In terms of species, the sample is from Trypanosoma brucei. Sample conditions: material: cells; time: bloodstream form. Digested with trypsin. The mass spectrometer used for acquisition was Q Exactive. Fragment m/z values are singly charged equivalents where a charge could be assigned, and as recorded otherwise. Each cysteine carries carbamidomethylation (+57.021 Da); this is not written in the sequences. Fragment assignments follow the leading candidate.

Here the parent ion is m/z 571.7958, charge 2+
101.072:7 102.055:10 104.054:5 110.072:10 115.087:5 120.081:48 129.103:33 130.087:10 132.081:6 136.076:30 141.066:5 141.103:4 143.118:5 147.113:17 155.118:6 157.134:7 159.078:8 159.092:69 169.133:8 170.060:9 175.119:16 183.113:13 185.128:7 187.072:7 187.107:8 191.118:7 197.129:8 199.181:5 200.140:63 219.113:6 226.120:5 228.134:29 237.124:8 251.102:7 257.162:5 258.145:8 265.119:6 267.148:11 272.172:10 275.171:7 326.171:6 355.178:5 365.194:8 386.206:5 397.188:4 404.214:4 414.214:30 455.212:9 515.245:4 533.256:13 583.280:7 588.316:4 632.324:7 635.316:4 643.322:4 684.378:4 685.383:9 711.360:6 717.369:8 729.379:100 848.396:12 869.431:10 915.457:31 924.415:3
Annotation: [(101.072, "imm Q"), (102.055, "imm E"), (129.103, "y1-H2O"), (130.087, "y1-NH3"), (147.113, "y1"), (159.092, "imm W"), (169.133, "int(PV-CO)"), (197.129, "int(PV)"), (200.140, "a2"), (228.134, "b2"), (257.162, "y2-H2O"), (258.145, "y2-NH3"), (275.171, "y2"), (326.171, "int(PVE)"), (365.194, "y6++"), (386.206, "y3-H2O"), (397.188, "b3-NH3"), (404.214, "y3"), (414.214, "b3"), (455.212, "int(PVEE)"), (515.245, "y4-H2O"), (533.256, "y4"), (632.324, "y5"), (729.379, "y6"), (915.457, "y7")]
Matches:
#1 NLWPVEEQK 99%
Mods: none | Molecular formula: C52H79N13O16 | Precursor mass error: +0.2 ppm | From protein: La protein (Tb10.70.5360, Q38C07) | Position in protein: 234-242 | Species: Trypanosoma brucei